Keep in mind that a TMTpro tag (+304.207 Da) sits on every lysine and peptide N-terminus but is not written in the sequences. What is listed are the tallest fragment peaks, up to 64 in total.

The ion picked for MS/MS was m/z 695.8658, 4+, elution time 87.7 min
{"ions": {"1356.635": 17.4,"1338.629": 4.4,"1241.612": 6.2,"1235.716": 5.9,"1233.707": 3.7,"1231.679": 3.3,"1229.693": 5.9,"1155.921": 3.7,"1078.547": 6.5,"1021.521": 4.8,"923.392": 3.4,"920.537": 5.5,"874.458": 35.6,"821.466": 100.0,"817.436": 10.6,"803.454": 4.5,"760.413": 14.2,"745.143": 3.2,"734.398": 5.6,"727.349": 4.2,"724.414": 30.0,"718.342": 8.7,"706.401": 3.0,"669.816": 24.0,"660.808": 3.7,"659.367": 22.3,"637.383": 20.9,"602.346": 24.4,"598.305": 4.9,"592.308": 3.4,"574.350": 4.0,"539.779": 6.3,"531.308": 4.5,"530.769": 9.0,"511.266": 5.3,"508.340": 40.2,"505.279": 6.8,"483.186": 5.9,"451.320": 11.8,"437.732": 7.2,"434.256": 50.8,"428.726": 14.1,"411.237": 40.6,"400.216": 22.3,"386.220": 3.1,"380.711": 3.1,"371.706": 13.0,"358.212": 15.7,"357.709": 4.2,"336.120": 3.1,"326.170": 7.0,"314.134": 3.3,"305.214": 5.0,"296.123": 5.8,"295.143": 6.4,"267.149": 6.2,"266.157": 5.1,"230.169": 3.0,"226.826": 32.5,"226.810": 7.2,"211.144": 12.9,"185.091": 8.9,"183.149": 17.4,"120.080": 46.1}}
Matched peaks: 120.08 (Imm-F), 183.15 (int. PI-CO), 185.09 (int. PS), 211.14 (int. PI), 267.15 (int. FF-CO), 295.14 (int. FF), 296.12 (int. PSE-H2O), 305.21 (whole tag), 314.13 (int. PSE), 326.17 (int. DPI), 336.12 (int. GYD), 358.21 (int. PIF), 411.24 (y(5)(2+)), 434.26 (b(1)), 451.32 (y(1)), 483.19 (int. FGYD), 505.28 (int. PIFF), 508.34 (y(2)), 531.31 (b(2)), 574.35 (a(3)), 602.35 (b(3)), 637.38 (y(3)), 659.37 (b(4)), 706.40 (y(4)-H2O), 724.41 (y(4)), 760.41 (b(5)), 803.45 (y(5)-H2O), 817.44 (b(6)), 821.47 (y(5)), 874.46 (b(7)), 920.54 (y(6)), 1021.52 (b(8)), 1078.55 (b(9)), 1241.61 (b(10)), 1338.63 (b(11)-H2O), 1356.64 (b(11))
Interpretation: EPAGTGGFGYDPIFFVPSEGK (confident, 99%)
Modified residues: only the fixed ones
Monoisotopic mass: 2779.4354 Da
Precursor error: -0.5 ppm
Explained intensity: 74%
Bonds covered: 17 of 20
Observed mass: 2779.434 Da

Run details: The digestion used trypsin. The mass spectrometer was Orbitrap Fusion Lumos.